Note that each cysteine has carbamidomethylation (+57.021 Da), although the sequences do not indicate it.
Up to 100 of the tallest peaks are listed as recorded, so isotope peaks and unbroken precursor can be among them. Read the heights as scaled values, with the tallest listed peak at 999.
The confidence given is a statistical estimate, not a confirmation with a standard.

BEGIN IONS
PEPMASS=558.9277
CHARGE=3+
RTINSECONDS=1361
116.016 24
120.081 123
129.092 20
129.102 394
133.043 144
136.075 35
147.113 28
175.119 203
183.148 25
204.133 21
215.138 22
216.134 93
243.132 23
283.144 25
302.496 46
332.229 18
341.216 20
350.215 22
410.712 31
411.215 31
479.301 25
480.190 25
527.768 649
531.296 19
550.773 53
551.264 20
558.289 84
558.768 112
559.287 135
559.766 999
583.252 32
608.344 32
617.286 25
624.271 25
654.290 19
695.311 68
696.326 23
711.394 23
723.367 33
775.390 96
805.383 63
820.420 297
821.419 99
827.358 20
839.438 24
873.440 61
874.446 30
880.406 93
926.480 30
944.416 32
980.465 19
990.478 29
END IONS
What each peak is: 147.113: y1 +K; 204.133: y2 +G; 332.229: y3 +K; 479.301: y4 +F; 608.344: y5 +Q[+0.9840]; 723.367: y6 +D; 820.420: y7 +P; 410.712: y7++; 980.465: y8 +C; 216.134: b2 +SK; 624.271: b5 +FTC; 695.311: b6 +A; 129.102: y1-H2O; 480.190: int FTCA; 120.081: Imm-F; 133.043: Imm-C(cam); 411.215: y7++ isotope; 821.419: y7 isotope
Top candidate: SKFTCACPDQ[+0.9840]FKGK
Match probability: 0.99
PTMs: deamidation on Q10; Monoisotopic mass: 1673.7542 Da; Cleavages seen: 10 of 13; Protein: Factor VII-activating protease (HABP2, Q14520); Organism: Homo sapiens

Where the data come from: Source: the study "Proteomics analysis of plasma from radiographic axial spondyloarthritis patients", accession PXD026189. The sample was taken from Homo sapiens. Plasma proteomics of biologic-naive axial spondyloarthritis patients before and during treatment with the TNF inhibitor adalimumab, sampled at baseline, day 3-5, week 2 and week 14. Patients were classified as responders or non-responders by ASAS20 at week 14 to find markers of treatment effect and response. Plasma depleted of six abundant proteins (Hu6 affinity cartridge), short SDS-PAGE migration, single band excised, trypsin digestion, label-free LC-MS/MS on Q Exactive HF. Sample conditions: material: depleted plasma; time: baseline; treatment: none (pre-treatment); clinical group: axial spondyloarthritis, responder. Protease for the digest: trypsin. For these measurements the instrument was Q Exactive HF.